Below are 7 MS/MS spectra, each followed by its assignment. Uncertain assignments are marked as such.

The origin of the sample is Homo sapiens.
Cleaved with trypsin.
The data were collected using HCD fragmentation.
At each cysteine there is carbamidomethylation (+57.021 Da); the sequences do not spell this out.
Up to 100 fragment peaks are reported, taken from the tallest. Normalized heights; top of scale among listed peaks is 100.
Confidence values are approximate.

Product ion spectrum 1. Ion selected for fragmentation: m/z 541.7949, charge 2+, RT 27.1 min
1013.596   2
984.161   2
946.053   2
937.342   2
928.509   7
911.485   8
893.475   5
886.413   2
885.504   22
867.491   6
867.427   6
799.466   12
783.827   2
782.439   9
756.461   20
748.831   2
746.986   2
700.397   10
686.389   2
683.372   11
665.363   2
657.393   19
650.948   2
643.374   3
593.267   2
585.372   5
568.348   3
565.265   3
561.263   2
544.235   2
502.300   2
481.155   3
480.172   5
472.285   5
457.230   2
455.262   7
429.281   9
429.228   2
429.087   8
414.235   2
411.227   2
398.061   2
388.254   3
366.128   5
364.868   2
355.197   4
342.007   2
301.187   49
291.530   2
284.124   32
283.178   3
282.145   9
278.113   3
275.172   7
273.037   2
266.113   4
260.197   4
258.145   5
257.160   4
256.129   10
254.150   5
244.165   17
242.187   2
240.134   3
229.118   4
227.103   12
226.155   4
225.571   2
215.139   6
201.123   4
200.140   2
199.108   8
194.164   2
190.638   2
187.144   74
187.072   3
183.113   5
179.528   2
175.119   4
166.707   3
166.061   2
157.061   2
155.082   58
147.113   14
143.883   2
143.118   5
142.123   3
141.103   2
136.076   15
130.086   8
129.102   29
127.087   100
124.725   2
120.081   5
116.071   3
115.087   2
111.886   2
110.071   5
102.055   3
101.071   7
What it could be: {"GPEVDLK(+43.01)GPK": 0.99}
Bond coverage: 8 of 9
From protein: Neuroblast differentiation-associated protein AHNAK (AHNAK, Q09666)
Explained peaks: 102.055 = E immonium, 127.087 = a2, 129.102 = y1-H2O, 130.086 = y1-NH3, 147.113 = y1, 155.082 = b2, 199.108 = int PE-CO, 201.123 = int EV-CO, 226.155 = y2-H2O, 227.103 = int PE, 229.118 = int EV, 244.165 = y2, 256.129 = a3, 266.113 = b3-H2O, 283.178 = y3-H2O, 284.124 = b3, 301.187 = y3, 455.262 = y4-NH3, 457.230 = int EVDL, 472.285 = y4, 568.348 = y5-NH3, 585.372 = y5, 683.372 = y6-NH3, 700.397 = y6, 782.439 = y7-NH3, 799.466 = y7, 911.485 = y8-NH3, 928.509 = y8

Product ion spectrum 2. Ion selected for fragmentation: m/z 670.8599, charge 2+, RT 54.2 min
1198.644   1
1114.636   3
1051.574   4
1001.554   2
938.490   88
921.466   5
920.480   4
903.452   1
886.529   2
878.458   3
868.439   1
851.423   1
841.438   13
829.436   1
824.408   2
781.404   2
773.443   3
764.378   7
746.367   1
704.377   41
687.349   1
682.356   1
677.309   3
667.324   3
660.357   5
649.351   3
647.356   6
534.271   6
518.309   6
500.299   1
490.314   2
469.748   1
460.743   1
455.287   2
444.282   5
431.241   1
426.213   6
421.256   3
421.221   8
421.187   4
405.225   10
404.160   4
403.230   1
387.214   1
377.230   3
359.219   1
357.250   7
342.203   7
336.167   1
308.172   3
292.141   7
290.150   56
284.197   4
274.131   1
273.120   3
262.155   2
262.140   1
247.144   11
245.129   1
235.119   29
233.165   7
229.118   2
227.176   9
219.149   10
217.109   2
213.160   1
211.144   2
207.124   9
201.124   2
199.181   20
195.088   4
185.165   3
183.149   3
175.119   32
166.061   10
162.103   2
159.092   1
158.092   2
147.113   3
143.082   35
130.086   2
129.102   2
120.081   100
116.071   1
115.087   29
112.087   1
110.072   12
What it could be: {"(+43.01)-VFIPHGLIMDR": 0.99}
Bond coverage: 10 of 10
From protein: Hypoxanthine-guanine phosphoribosyltransferase (HPRT1, P00492)
Position in protein: 35-45
Explained peaks: 110.072 = H immonium, 112.087 = R-NH3 immonium, 115.087 = a1, 120.081 = F immonium, 143.082 = b1, 158.092 = y1-NH3, 175.119 = y1, 183.149 = int IP-CO, 195.088 = int HG, 199.181 = int LI-CO, 207.124 = int PH-CO, 211.144 = int IP, 227.176 = int LI, 235.119 = int PH, 262.155 = a2, 273.120 = y2-NH3, 284.197 = int GLI, 290.150 = b2, 292.141 = int PHG, 308.172 = int HGL, 403.230 = b3, 404.160 = y3-NH3, 405.225 = int IPHG, 421.187 = y3, 421.221 = y7++, 421.256 = int HGLI, 460.743 = y8-H2O++, 469.748 = y8++, 518.309 = int PHGLI, 534.271 = y4, 647.356 = y5, 649.351 = int PHGLIM, 687.349 = y6-NH3, 704.377 = y6, 824.408 = y7-NH3, 841.438 = y7, 920.480 = y8-H2O, 921.466 = y8-NH3, 938.490 = y8, 1051.574 = b9, 1198.644 = y10

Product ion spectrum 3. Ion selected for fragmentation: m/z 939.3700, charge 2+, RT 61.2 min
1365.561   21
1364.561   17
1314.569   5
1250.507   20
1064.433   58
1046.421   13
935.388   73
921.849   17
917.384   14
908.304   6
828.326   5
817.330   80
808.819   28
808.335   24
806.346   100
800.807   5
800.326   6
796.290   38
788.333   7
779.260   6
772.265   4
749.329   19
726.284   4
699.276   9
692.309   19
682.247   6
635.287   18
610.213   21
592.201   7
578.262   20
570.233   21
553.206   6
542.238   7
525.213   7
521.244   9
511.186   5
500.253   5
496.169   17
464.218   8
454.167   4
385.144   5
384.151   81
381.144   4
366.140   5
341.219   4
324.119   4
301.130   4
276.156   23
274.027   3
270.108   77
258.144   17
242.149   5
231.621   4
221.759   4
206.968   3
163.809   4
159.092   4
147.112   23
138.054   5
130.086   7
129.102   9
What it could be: {"Q(+0.98)DPGDNWEEGGGGGGGMEK": 0.80, "QDPGDNWEEGGGGGGGMEK picked at isotope +1": 0.15}
The 1 Da shift has two readings: isotope or deamidation.
From protein: Protein CDV3 homolog (CDV3, Q9UKY7)
Position in protein: 118-136
Explained peaks for the first candidate: 129.102 = y1-H2O, 130.086 = y1-NH3, 147.112 = y1, 159.092 = W immonium, 258.144 = y2-H2O, 270.108 = int DPG, 276.156 = y2, 301.130 = int NW, 324.119 = b3-H2O, 381.144 = b4-H2O, 384.151 = int PGDN, 464.218 = y4, 496.169 = b5-H2O, 521.244 = y5, 570.233 = int PGDNW, 578.262 = y6, 610.213 = b6-H2O, 635.287 = y7, 692.309 = y8, 699.276 = int PGDNWE, 749.329 = y9, 788.333 = y10-H2O, 796.290 = b7-H2O, 806.346 = y10, 808.335 = y17-H2O++, 808.819 = y17-NH3++, 817.330 = y17++, 917.384 = y11-H2O, 935.388 = y11, 1046.421 = y12-H2O, 1064.433 = y12, 1250.507 = y13, 1364.561 = y14, 1365.561 = y14 M+1

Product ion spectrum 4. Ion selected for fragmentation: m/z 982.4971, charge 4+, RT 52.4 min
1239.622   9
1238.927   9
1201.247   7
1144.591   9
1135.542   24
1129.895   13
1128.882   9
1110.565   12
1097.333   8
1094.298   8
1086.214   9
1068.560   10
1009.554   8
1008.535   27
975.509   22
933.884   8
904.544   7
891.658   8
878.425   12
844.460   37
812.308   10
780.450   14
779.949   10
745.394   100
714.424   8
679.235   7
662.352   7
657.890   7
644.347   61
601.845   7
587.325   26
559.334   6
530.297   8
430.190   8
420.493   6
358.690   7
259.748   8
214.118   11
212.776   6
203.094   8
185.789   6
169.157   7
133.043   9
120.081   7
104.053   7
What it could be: {"VNDTIQIDLETGKITDFIKFDTGNLCMVTGGANLGR": 0.90}
Bond coverage: 10 of 35
From protein: Small ribosomal subunit protein eS4, X isoform (RPS4X, P62701)
Position in protein: 156-191
Explained peaks: 104.053 = M immonium, 120.081 = F immonium, 133.043 = C(cam) immonium, 214.118 = b2, 430.190 = b4, 530.297 = y5, 587.325 = y6, 644.347 = y7, 745.394 = y8, 844.460 = y9, 975.509 = y10, 1086.214 = y30+++, 1135.542 = y11

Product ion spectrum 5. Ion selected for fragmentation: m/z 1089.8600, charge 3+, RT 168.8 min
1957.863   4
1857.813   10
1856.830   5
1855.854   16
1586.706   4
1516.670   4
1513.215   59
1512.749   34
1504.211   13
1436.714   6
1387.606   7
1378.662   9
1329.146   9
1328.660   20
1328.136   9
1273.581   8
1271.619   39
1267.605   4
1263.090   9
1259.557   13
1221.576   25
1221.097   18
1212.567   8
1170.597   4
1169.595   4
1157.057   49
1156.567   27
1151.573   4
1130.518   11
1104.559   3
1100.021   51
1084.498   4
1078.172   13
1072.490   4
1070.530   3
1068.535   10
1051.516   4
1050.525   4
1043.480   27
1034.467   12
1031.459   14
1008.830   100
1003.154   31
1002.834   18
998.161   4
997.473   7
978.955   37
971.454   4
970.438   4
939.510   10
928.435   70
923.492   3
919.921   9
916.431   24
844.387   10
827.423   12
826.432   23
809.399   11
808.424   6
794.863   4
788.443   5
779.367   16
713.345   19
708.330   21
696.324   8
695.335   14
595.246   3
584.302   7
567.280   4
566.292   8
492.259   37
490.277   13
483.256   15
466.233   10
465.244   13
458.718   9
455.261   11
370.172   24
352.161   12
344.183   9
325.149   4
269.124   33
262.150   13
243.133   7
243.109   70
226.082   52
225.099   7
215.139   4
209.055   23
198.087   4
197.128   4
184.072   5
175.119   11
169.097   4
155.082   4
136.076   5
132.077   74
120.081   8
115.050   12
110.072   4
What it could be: {"NQPGNTLTEILETPATAQQEVDHATDMVSR picked at isotope +1": 0.90}
Bond coverage: 22 of 29
From protein: Ras GTPase-activating-like protein IQGAP2 (IQGAP2, Q13576)
Position in protein: 1313-1342
Explained peaks: 110.072 = H immonium, 155.082 = int PG, 169.097 = int PA, 175.119 = y1, 197.128 = int TL-H2O, 215.139 = int TL, 225.099 = b2-H2O, 226.082 = b2-NH3, 243.109 = b2, 243.133 = int EI, 262.150 = y2, 269.124 = int PGN, 344.183 = int LTE, 352.161 = int VDH, 370.172 = int PGNT, 458.718 = y8++, 483.256 = int PGNTL, 492.259 = y4, 584.302 = int PGNTLT, 595.246 = b6-NH3, 708.330 = y6, 779.367 = y7, 844.387 = y15++, 916.431 = y8, 919.921 = y17-NH3++, 928.435 = y17++, 970.438 = y18-NH3++, 978.955 = y18++, 1031.459 = y9, 1034.467 = y19-H2O++, 1043.480 = y19++, 1050.525 = b10-H2O, 1051.516 = b10-NH3, 1068.535 = b10, 1100.021 = y20++, 1130.518 = y10, 1156.567 = y21++, 1212.567 = y22-NH3++, 1221.097 = y22++, 1259.557 = y11, 1263.090 = y23-NH3++, 1271.619 = y23++, 1328.136 = y24++, 1378.662 = y25++, 1387.606 = y12, 1504.211 = y28-NH3++, 1512.749 = y28++, 1586.706 = y14, 1855.854 = y17

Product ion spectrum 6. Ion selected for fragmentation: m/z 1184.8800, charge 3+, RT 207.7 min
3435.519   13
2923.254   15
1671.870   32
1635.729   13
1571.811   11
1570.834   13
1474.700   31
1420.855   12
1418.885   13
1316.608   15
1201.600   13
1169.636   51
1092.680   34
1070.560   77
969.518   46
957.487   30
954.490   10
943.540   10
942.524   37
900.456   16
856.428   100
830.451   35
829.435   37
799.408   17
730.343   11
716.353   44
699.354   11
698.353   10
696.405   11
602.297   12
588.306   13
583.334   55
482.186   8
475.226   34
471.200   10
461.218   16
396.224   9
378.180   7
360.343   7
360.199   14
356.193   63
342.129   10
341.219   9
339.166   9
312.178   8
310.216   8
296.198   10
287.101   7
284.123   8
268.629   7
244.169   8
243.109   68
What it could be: {"TYSHLNIAGLVGSIDN(+0.98)DFCGTDMTIGTDSALHR": 0.70, "TYSHLNIAGLVGSIDNDFCGTDMTIGTDSALHR picked at isotope +1": 0.15}
The 1 Da shift has two readings: isotope or deamidation.
From protein: ATP-dependent 6-phosphofructokinase, liver type (PFKL, P17858)
Position in protein: 152-184
Explained peaks for the first candidate: 312.178 = y2, 341.219 = int LNI, 356.193 = int NIAG, 471.200 = b4-H2O, 583.334 = y5, 602.297 = b5, 698.353 = y6, 799.408 = y7, 829.435 = b7, 856.428 = y8, 900.456 = b8, 957.487 = b9, 969.518 = y9, 1070.560 = b10, 1169.636 = b11, 1201.600 = y11, 1316.608 = y12, 1474.700 = y14

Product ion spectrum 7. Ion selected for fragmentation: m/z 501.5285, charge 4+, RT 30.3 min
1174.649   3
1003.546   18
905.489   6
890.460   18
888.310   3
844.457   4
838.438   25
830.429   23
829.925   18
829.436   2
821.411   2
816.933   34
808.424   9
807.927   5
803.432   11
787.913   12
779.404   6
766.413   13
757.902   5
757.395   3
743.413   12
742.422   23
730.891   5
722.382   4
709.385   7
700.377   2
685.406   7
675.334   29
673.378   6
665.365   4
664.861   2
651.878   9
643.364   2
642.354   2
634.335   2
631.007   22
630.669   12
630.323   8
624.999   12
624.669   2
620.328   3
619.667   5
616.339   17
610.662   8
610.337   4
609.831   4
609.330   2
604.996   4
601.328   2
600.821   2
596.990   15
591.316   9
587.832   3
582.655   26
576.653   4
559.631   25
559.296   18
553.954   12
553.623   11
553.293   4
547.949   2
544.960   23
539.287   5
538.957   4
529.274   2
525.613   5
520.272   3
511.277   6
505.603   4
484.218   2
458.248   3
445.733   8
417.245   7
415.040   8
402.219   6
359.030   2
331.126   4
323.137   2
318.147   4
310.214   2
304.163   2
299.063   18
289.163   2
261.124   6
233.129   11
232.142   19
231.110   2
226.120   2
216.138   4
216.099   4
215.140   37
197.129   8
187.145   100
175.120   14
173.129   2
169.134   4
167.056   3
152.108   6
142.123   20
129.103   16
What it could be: {"ITITNDKGR(+0.98)LSKEEIER": 0.90, "ITITN(+0.98)DKGRLSKEEIER": 0.10}
Same sequence; the site is what is uncertain.
Bond coverage: 14 of 16
Explained peaks for the first candidate: 175.120 = y1, 187.145 = a2, 197.129 = b2-H2O, 215.140 = b2, 216.099 = int TN, 304.163 = y2, 310.214 = b3-H2O, 331.126 = int TND, 402.219 = y6++, 417.245 = y3, 445.733 = y7++, 525.613 = y13+++, 559.296 = y14+++, 559.631 = y14+++ M+1, 596.990 = y15+++, 609.330 = y10++, 630.669 = y16+++, 631.007 = y16+++ M+1, 664.861 = y11-NH3++, 673.378 = y11++, 675.334 = y5, 722.382 = y12-NH3++, 730.891 = y12++, 779.404 = y13-NH3++, 787.913 = y13++, 803.432 = y6, 829.436 = y14-H2O++, 829.925 = y14-NH3++, 830.429 = y14-NH3++ M+1, 838.438 = y14++, 890.460 = y7, 1003.546 = y8